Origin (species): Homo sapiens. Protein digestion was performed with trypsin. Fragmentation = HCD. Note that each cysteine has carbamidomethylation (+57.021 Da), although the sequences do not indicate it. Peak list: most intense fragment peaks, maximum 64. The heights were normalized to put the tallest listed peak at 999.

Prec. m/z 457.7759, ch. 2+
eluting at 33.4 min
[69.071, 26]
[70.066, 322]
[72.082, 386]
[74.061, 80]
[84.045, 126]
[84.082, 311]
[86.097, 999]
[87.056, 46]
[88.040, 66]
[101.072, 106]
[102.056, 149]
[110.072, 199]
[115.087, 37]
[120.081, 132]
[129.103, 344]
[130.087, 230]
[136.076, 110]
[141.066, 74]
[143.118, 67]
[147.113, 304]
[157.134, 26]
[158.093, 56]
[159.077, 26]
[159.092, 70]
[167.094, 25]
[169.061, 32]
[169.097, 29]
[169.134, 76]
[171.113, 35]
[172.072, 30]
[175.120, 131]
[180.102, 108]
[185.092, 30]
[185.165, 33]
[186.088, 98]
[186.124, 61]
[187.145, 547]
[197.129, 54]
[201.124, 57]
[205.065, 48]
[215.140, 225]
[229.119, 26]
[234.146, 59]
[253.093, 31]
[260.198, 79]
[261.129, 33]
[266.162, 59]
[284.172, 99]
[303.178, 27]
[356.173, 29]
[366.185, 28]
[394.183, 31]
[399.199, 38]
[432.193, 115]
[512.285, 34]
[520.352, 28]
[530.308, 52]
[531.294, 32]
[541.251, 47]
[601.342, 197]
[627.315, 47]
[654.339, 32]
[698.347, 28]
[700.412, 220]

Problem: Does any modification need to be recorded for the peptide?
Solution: No reportable modification.

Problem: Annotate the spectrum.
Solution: {"72.082": "Imm-V", "74.061": "a_1", "84.045": "Imm-Q-NH3", "86.097": "Imm-L/I", "87.056": "Imm-N", "101.072": "Imm-Q", "143.118": "int VA-CO", "158.093": "y_1-NH3", "171.113": "int VA", "175.120": "y_1", "186.088": "int AN", "187.145": "a_2", "197.129": "b_2-H2O", "215.140": "b_2", "530.308": "y_4", "601.342": "y_5", "700.412": "y_6"}

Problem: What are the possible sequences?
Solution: TLVANQLR (0.95)

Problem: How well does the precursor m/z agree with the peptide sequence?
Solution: The theoretical value, m/z 457.7745, yields a relative error of +3.0 ppm.

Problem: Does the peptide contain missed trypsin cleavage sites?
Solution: Missed cleavages: none.

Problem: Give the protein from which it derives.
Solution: Lysosomal alpha-mannosidase (MAN2B1, O00754), residues 955 to 962.

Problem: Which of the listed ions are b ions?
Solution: b2.